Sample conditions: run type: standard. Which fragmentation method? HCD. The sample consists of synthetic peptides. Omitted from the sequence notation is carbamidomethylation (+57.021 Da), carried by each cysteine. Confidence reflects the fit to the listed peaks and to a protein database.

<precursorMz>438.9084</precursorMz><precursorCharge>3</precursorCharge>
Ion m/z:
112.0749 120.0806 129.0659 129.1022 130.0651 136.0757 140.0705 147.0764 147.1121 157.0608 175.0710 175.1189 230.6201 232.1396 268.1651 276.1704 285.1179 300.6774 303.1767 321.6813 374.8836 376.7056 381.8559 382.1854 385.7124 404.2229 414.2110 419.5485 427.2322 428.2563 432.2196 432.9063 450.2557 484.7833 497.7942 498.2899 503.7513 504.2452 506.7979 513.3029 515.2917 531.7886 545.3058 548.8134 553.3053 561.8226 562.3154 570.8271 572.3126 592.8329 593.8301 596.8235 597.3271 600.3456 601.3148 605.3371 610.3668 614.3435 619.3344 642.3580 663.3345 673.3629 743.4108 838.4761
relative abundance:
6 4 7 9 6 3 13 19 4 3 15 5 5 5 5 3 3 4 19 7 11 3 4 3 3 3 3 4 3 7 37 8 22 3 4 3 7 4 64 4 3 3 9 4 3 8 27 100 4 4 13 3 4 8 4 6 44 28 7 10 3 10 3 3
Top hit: SSQLRTPLEAGR (almost certain)
Modifications: none
Molecular formula: C54H95N19O19
Precursor error: -1.4 ppm
Intensity explained: 66%
Precursor neutral mass: 1313.703 Da
Stretches of unproven order: none
Fragment matches:
570.8271 → y10^2+
506.7979 → y9^2+
432.2196 → y4
614.3435 → y11^2+
562.3154 → y10-17^2+
450.2557 → y8^2+
147.0764 → a2
303.1767 → y3
175.0710 → b2
642.3580 → y6
673.3629 → b6
545.3058 → y5
432.9063 → prec-18^3+
561.8226 → y10-18^2+
129.0659 → internal AG
321.6813 → y6^2+
605.3371 → y11-18^2+
175.1189 → y1
232.1396 → y2
572.3126 → b5
497.7942 → y9-18^2+
385.7124 → b7^2+
414.2110 → y4-18
743.4108 → y7
157.0608 → b2-18
285.1179 → b3-18
376.7056 → b7-18^2+
498.2899 → y9-17^2+